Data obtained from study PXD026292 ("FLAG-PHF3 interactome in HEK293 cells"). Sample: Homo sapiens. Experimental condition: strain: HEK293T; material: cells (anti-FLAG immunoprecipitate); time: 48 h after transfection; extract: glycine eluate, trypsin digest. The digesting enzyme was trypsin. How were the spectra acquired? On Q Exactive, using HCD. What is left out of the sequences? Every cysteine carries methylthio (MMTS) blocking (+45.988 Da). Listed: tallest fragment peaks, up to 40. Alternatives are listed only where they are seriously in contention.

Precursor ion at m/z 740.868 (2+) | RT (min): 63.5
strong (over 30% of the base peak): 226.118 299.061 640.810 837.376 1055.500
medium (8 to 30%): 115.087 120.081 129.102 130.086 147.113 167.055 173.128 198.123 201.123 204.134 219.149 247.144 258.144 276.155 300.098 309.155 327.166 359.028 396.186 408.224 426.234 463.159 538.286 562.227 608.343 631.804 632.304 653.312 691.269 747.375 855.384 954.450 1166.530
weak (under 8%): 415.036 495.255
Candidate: ISPQTVW[Oxidation]DYVEK, probability 90%
Cleavages seen: 8 of 11; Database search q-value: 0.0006; Protein match: PHD finger protein 3 (PHF3, Q92576); Protein's organism: Homo sapiens; Precursor neutral mass: 1479.721 Da; Order not fixed by the main ion series: I1-S2, P3-Q4, Y9-V10
Fragment annotation:
ion	m/z
y6-H2O	837.376
internal PQ	226.118
y8	1055.500
y10(2+)	640.810
internal PQT	327.166
internal PQT-H2O	309.155
y1-H2O	129.102
y4	538.286
y6	855.384
y10-H2O(2+) M+1	632.304
y2	276.155
y10-H2O(2+)	631.804
y1	147.113
b4-H2O	408.224
a2	173.128
internal PQ-CO	198.123
y2-H2O	258.144
b4	426.234
y5	653.312
b2	201.123
y7	954.450
b6-H2O	608.343
y1-NH3	130.086
y9-NH3	1166.530